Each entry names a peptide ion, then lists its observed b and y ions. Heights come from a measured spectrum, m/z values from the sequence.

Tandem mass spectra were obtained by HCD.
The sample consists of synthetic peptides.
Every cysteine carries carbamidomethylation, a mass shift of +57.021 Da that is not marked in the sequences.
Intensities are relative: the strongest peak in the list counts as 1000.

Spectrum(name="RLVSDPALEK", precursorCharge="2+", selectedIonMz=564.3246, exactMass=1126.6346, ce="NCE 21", productMz=[571.320,557.329,276.155,147.113,852.494,981.536,739.410,389.239,370.208,426.751,491.272], RelativeIntensity=[1000,900,100,90,80,80,60,30,20,20,20], ion=["b5","y5","y2","y1","b8","b9","b7","y3","b7++","b8++","b9++"])

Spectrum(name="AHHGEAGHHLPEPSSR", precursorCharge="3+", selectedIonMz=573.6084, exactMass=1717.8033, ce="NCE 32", productMz=[672.331,209.103,755.861,467.705,446.236,687.331,797.344,785.415,524.247,346.162,461.741,922.474,175.119,532.226,575.278,660.285,336.669,399.176,594.299,637.295,393.211,403.184,530.270,658.821,934.403], RelativeIntensity=[1000,430,410,350,230,220,190,180,150,90,60,60,30,30,30,30,20,20,20,20,10,10,10,10,10], ion=["y6","b2","y14++","b9++","y4","y13++","b8","y7","b10++","b3","y8++","y8","y1","b5","y5","b7","y6++","b8++","y11++","b12++","y7++","b4","y9++","y12++","b9"])

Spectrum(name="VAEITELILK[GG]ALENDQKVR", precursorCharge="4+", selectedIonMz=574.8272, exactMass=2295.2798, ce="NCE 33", productMz=[942.531,714.402,657.860,770.944,827.486,171.113,892.007,536.791,1072.575,888.453,300.155,759.411,1001.537,999.073,501.272,476.604,530.341,514.298,643.330,175.119,628.690,756.414,1314.712,274.187,444.730,645.368,402.282,438.909,666.385,380.209,413.239,551.993,1427.797,265.674,733.078,869.498,1063.594,323.188,595.007,709.399], RelativeIntensity=[1000,970,730,720,590,540,430,370,340,260,250,230,220,180,150,140,130,120,120,100,100,90,90,80,80,70,60,60,60,50,50,50,50,40,40,30,30,20,20,20], ion=["y15++","y11++","y10++","y12++","y13++","b2","y14++","y9++","y9","y7","b3","y6","y8","y16++","y8++","y11+++","y4","y12+++","b6","y1","y15+++","b7","y10","y2","y7++","y5","y3","y10+++","y16+++","y6++","b4","y13+++","y11","y4++","y18+++","b8","y17++","y5++","y14+++","y17+++"])

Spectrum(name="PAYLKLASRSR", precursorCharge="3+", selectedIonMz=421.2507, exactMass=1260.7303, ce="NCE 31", productMz=[582.846,547.327,465.796,169.097,409.254,576.321,689.405,175.119,332.160,345.206,505.284,817.500,930.584], RelativeIntensity=[1000,810,320,160,160,60,60,40,40,40,20,20,20], ion=["y10++","y9++","y8++","b2","y7++","y5","y6","y1","b3","y6++","y4","y7","y8"])

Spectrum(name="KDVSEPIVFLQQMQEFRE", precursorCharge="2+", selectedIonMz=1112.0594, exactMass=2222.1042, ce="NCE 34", productMz=[559.272,244.129,1355.641,343.198,1095.489,1208.573,451.230,967.430,839.372,769.409,430.230,708.331,868.477,1454.710,1664.846,580.273,304.162,656.325,1015.546,508.277], RelativeIntensity=[1000,770,620,580,550,470,420,340,270,260,240,230,230,200,200,170,160,100,90,50], ion=["b5","b2","y10","b3","y8","y9","y3","y7","y6","b7","b4","y5","b8","y11","y13","y4","y2","b6","b9","b9++"])

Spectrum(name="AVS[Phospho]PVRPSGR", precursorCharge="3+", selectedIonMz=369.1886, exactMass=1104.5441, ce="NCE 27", productMz=[384.727,468.227,171.113,416.225,336.201,286.667,175.119,338.111,208.616,517.761], RelativeIntensity=[1000,210,130,130,100,70,40,40,10,10], ion=["y7++","y8++","b2","y4","y6++","y5++","y1","b3","y4++","y9++"])

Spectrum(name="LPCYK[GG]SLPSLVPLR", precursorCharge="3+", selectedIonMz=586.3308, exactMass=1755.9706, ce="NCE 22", productMz=[391.250,781.493,488.750,976.492,385.256,684.440,484.324,597.408,637.334,580.792,686.868,863.408,776.376,537.276,773.924,432.208,447.792,534.238,822.451,371.175,388.692,211.144,693.909,981.609], RelativeIntensity=[1000,760,390,390,190,140,120,90,80,70,70,70,60,50,50,30,30,30,30,20,20,10,10,10], ion=["y7++","y7","b7++","b7","y3","y6","y4","y5","b10++","b9++","b11++","b6","b5","b8++","y12++","b6++","y8++","b4","y13++","b3","b5++","b2","y11++","y9"])

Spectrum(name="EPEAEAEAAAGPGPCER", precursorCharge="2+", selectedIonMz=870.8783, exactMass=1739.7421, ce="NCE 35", productMz=[772.341,985.452,843.378,914.415,1185.532,715.319,1114.495,1314.574,427.182,175.119,227.103,1385.611,561.245,627.262,618.266,756.305,1514.654,556.225,304.162,356.145,827.342,898.379,464.192], RelativeIntensity=[1000,880,800,760,707,573,573,307,213,200,200,200,147,120,93,93,93,80,67,67,40,27,13], ion=["y7","y10","y8","y9","y12","y6","y11","y13","b4","y1","b2","y14","y4","b6","y5","b7","y15","b5","y2","b3","b8","b9","y3"])

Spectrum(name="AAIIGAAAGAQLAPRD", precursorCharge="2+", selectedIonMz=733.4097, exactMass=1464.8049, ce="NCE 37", productMz=[1097.570,256.166,827.437,387.199,898.474,969.511,458.236,1040.548,1210.654,571.320,699.378,770.416,143.081,497.308,426.271,568.345,369.250,290.146,639.382,696.404,767.441], RelativeIntensity=[1000,620,580,490,490,430,270,230,220,120,120,120,100,90,60,50,30,20,20,20,20], ion=["y12","b3","y8","y3","y9","y10","y4","y11","y13","y5","y6","y7","b2","b6","b5","b7","b4","y2","b8","b9","b10"])

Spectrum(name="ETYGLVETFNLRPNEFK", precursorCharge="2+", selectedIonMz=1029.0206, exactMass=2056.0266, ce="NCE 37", productMz=[1394.706,1493.775,1265.664,634.320,1164.616,451.182,1017.548,903.505,1267.620,231.098,294.181,1663.880,147.113,790.421,394.161,537.267,1606.859,832.444,564.266], RelativeIntensity=[1000,740,710,530,360,350,310,260,250,230,210,210,200,200,110,110,90,80,70], ion=["y11","y12","y10","y5","y9","b4","y8","y7","b11","b2","y2","y14","y1","y6","b3","y4","y13","y14++","b5"])

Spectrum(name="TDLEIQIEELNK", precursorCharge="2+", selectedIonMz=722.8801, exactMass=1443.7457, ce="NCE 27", productMz=[986.552,873.468,459.209,1115.594,745.409,330.166,217.082,632.325,572.293,261.156,503.282,1228.678,374.240,700.351,147.113,614.843,493.779,813.435,942.478,1071.520,672.356,1184.604,1343.705], RelativeIntensity=[1000,990,800,590,550,490,450,440,240,200,200,200,140,130,110,100,90,90,40,40,20,20,20], ion=["y8","y7","b4","y9","y6","b3","b2","y5","b5","y2","y4","y10","y3","b6","y1","y10++","y8++","b7","b8","b9","y11++","b10","y11"])

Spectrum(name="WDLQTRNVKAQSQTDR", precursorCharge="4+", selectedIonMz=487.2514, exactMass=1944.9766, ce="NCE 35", productMz=[587.306,606.284,175.119,805.380,548.964,391.194,734.343,519.252,766.400,702.371,511.269,467.241,290.146,933.475,302.114,468.583,651.847,507.262,367.675,404.888,415.198,476.585,606.828,303.646,434.901,516.775,573.797,1013.516], RelativeIntensity=[1000,714,459,449,377,296,296,204,184,153,133,92,71,61,51,41,41,31,20,20,20,20,20,10,10,10,10,10], ion=["y15+++","y5","y1","y7","y14+++","y3","y6","y4","y13++","y12++","y13+++","y8++","y2","y8","b2","y12+++","y11++","b8++","y6++","b10+++","b3","b12+++","b10++","y5++","y11+++","y9++","y10++","b8"])

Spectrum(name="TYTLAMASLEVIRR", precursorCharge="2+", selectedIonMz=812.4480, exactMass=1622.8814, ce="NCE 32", productMz=[175.119,680.392,265.118,366.166,1074.609,1145.646,943.568,1449.777,543.373,872.531,629.869,573.327,752.365,550.287,479.250,1258.730,537.808], RelativeIntensity=[1000,620,520,470,350,330,290,270,260,230,210,200,190,110,90,70,60], ion=["y1","y12++","b2","b3","y9","y10","y8","b13","y4","y7","y11++","y10++","b7","b5","b4","y11","y9++"])

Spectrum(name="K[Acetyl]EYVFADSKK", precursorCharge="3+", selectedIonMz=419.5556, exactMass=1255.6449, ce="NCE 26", productMz=[548.304,463.219,477.267,562.287,695.372,300.155,362.240,348.190,274.656,709.356,181.624,275.208,147.113,479.256,239.137,794.441,397.724,543.777,355.181], RelativeIntensity=[1000,920,700,670,420,360,340,200,160,150,120,80,60,60,50,50,30,30,10], ion=["y5","b3","y4","b4","y6","b2","y3","y6++","y5++","b5","y3++","y2","y1","y8++","y4++","y7","y7++","y9++","b5++"])